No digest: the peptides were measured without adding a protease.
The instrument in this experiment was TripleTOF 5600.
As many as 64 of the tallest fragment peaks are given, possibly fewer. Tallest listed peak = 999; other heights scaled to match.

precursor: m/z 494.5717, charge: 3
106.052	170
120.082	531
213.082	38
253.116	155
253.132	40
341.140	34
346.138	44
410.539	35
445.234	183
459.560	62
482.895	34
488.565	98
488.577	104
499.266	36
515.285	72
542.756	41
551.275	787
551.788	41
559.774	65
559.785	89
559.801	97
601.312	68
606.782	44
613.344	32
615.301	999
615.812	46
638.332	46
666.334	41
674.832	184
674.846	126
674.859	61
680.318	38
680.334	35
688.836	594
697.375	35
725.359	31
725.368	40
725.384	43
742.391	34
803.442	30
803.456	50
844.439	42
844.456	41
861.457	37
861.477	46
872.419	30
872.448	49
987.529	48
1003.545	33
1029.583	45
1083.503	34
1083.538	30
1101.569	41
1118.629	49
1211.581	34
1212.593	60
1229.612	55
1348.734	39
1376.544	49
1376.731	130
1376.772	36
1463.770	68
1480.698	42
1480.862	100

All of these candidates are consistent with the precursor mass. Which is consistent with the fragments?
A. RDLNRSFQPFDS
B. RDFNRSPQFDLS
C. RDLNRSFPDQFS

C fits best.

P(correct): 0.99
Interpreted peaks:
120.082 imm. F
253.116 y2
445.234 b7^2+
488.577 precursor-18^3+
499.266 b4
542.756 b9-17^2+
551.275 b9^2+
606.782 b10-17^2+
615.301 b10^2+
638.332 b5-17
680.318 b11-17^2+
688.836 b11^2+
725.368 b6-17
742.391 b6
872.448 b7-17
1083.538 b9-18
1211.581 b10-18
1229.612 b10